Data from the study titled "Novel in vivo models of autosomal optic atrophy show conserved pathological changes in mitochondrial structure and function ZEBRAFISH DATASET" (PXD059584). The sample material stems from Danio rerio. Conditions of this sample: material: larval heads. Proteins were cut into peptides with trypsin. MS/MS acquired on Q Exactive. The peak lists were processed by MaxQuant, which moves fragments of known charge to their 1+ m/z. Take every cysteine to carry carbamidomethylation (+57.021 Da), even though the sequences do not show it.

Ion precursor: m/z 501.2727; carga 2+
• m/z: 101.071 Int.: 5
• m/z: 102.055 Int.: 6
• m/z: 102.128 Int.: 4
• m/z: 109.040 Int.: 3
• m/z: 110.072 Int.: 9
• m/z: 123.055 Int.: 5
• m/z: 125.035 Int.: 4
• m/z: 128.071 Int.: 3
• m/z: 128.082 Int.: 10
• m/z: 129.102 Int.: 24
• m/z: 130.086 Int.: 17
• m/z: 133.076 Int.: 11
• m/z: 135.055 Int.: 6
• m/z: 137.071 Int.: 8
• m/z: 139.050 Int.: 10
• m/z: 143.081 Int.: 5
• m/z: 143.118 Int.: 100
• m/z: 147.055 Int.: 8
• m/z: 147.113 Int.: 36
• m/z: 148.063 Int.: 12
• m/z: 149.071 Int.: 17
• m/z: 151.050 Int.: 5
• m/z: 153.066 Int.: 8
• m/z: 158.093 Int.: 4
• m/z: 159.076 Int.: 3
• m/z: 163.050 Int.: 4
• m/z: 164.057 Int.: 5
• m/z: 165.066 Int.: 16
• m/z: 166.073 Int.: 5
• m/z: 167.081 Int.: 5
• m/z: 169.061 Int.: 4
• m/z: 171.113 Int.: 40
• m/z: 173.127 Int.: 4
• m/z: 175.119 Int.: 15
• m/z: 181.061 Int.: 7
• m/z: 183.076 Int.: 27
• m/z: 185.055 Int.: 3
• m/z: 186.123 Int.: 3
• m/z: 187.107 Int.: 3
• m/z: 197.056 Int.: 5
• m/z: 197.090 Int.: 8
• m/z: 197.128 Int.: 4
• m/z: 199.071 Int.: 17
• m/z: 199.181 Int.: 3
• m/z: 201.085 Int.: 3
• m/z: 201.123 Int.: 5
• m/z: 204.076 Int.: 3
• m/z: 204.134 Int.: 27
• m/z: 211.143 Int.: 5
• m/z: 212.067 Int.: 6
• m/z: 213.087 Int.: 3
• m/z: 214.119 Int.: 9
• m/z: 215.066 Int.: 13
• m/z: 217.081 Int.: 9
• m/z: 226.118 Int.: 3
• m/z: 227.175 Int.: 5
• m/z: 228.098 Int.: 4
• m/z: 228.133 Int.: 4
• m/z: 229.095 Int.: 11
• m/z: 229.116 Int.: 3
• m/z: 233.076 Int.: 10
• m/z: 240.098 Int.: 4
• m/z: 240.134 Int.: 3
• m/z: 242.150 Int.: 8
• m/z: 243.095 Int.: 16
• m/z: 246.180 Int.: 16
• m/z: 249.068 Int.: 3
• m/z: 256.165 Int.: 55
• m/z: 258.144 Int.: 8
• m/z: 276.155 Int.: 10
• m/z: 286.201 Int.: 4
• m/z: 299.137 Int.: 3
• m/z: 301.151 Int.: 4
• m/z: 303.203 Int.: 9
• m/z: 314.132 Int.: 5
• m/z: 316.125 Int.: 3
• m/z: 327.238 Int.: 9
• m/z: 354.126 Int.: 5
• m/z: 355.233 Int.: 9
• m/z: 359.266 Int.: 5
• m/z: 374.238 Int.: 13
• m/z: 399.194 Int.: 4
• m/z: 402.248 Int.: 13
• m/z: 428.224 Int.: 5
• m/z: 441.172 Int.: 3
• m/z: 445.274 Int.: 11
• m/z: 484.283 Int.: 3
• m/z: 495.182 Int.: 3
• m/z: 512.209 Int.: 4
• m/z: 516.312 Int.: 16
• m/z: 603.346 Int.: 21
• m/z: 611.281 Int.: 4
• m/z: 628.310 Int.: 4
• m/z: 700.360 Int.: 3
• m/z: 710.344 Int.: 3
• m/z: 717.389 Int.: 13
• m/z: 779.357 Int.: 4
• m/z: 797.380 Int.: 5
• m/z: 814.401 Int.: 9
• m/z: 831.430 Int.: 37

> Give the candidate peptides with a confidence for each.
{"AVNNSAAAVGK": "99%"}

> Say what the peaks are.
129.102: y1-H2O, 130.086: y1-NH3, 143.118: a2, 147.113: y1, 171.113: b2, 186.123: y2-H2O, 187.107: y2-NH3, 204.134: y2, 214.119: internal AAA, 228.133: internal AVG, 242.150: internal AAV, 301.151: internal SAAA, 303.203: y3, 316.125: internal NNS, 374.238: y4, 399.194: b4, 445.274: y5, 516.312: y6, 603.346: y7, 611.281: b7-NH3, 628.310: b7, 700.360: y8-NH3, 717.389: y8, 814.401: y9-NH3, 831.430: y9

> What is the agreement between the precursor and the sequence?
The computed m/z is 501.2724; the error is therefore +0.7 ppm.

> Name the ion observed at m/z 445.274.
It is y5 at m/z 445.274: the last 5 residues (AAVGK), charge 1+.